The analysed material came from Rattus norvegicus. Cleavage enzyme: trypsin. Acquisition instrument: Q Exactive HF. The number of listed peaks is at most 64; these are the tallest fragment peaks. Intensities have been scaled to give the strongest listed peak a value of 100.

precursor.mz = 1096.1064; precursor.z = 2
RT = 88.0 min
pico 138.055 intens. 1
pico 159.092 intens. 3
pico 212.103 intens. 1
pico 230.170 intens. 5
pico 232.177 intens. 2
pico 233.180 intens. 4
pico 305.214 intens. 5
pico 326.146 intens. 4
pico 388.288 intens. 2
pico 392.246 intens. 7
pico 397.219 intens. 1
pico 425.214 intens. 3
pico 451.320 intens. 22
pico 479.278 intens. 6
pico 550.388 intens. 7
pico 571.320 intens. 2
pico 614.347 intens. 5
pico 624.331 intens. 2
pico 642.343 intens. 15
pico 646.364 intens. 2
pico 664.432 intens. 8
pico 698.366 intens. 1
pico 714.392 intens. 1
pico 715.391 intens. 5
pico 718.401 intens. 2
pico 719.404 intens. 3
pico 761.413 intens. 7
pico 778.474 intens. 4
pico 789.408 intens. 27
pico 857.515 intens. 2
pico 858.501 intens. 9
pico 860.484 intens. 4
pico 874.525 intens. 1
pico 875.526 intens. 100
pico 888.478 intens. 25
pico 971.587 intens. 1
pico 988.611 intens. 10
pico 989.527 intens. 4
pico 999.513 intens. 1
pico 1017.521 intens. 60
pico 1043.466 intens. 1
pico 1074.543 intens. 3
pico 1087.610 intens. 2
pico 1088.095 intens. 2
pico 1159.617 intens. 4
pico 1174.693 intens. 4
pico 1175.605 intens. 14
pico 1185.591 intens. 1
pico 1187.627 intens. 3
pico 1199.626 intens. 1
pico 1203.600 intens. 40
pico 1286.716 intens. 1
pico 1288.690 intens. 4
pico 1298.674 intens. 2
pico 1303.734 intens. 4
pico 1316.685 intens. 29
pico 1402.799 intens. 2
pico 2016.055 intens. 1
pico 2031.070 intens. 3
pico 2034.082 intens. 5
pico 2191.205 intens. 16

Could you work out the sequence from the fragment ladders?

The precursor's neutral mass is 2190.198 Da, given m/z 1096.1064 and charge 2+.

y series | from C-terminus | start H2O + H+ (19.018):
y1 451.320: +432.302 = K(+304.21)
y2 550.388: +99.068 = V
y3 664.432: +114.044 = N
y4 778.474: +114.042 = N
y5 875.526: +97.052 = P
y6 988.611: +113.085 = L/I
y7 1174.693: +186.082 = W
y8 1303.734: +129.041 = E
y9 1402.799: +99.065 = V
Intact peptide (MH+) less the final y ion: 788.41 = a gap of unknown composition

b ions read from the N-terminal end; the starting point is a proton (1.007):
b1 392.246: +391.239 = S with the terminal +304.21
b2 479.278: +87.032 = S
b3 642.343: +163.065 = Y
b4 789.408: +147.065 = F
b5 888.478: +99.070 = V
b6 1017.521: +129.043 = E
b7 1203.600: +186.079 = W
b8 1316.685: +113.085 = L/I

The matching peptide is [TMTpro]-SSYFVEWIPNNVK[TMTpro]; 2190.197 Da is its calculated mass. The ladders do not distinguish L from I.

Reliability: 99%
Ions assigned: 159.092 is imm. W, 212.103 is internal PN, 305.214 is tag ion, 326.146 is internal PNN, 392.246 is b1, 425.214 is internal PNNV, 451.320 is y1, 479.278 is b2, 550.388 is y2, 614.347 is a3, 624.331 is b3-H2O, 642.343 is b3, 664.432 is y3, 761.413 is a4, 778.474 is y4, 789.408 is b4, 858.501 is y5-NH3, 860.484 is a5, 875.526 is y5, 888.478 is b5, 971.587 is y6-NH3, 988.611 is y6, 989.527 is a6, 999.513 is b6-H2O, 1017.521 is b6, 1174.693 is y7, 1175.605 is a7, 1185.591 is b7-H2O, 1203.600 is b7, 1286.716 is y8-NH3, 1288.690 is a8, 1298.674 is b8-H2O, 1303.734 is y8, 1316.685 is b8, 1402.799 is y9, 2191.205 is precursor